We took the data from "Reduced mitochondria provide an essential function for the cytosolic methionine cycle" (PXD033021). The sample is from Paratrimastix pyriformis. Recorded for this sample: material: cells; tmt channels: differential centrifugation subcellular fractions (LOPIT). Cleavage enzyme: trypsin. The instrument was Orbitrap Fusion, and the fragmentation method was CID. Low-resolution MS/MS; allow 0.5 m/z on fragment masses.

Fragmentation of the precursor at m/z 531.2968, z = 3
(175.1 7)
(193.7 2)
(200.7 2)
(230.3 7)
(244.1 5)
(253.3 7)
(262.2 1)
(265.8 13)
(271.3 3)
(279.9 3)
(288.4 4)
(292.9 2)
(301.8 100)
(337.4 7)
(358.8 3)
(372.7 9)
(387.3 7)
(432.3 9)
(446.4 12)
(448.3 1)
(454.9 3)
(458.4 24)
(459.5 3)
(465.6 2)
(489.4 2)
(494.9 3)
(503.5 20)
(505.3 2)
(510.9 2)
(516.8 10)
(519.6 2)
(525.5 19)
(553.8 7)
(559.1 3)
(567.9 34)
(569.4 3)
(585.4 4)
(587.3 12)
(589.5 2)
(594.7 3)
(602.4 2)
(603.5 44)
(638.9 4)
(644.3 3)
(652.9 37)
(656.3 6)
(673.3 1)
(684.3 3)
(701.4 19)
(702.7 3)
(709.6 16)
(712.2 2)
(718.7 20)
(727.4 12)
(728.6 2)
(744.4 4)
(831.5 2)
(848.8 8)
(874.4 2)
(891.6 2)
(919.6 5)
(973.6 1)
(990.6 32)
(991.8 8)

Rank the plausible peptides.
[TMT6plex]-RTDAAFNEAVLR
Match probability: 0.99

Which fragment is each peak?
301.8 b(3)++
603.5 b(9)++
652.9 b(10)++
567.9 b(8)++
990.6 y(9)
458.4 y(4)
503.5 b(7)++
525.5 precursor-H2O+++
701.4 y(6)
709.6 b(11)++
727.4 b(5)-NH3
446.4 b(6)++
587.3 y(5)
372.7 b(5)++
337.4 b(4)++
387.3 y(3)
175.1 y(1)
919.6 y(8)
744.4 b(5)
585.4 b(3)-NH3
288.4 y(2)
569.4 y(5)-H2O
193.7 b(1)++
602.4 b(3)
891.6 b(6)

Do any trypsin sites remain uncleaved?
1, on the C-terminal side of R1.

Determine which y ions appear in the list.
y1, y2, y3, y4, y5, y6, y8 and y9.

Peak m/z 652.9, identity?
m/z 652.9 corresponds to b(10)++, i.e. the first 10 residues (RTDAAFNEAV), charge 2+.

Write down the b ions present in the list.
b1, b3, b4, b5, b6, b7, b8, b9, b10 and b11.